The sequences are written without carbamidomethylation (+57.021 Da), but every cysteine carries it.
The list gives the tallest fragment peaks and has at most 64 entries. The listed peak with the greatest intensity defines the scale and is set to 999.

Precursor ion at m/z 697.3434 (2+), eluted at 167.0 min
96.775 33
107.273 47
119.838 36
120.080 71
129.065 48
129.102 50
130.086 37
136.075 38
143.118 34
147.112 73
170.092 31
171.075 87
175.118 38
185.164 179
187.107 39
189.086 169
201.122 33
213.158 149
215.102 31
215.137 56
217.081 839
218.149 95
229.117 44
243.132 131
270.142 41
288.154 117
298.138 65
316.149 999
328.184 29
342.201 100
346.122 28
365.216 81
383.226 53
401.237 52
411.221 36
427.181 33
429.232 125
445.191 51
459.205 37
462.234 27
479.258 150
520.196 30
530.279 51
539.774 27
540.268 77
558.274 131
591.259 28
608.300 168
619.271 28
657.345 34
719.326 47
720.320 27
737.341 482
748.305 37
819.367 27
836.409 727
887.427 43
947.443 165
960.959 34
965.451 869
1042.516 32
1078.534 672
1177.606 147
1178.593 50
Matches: no peptide assigned

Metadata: The proteins underwent trypsin digestion. Instrument = Q Exactive; fragmentation = HCD.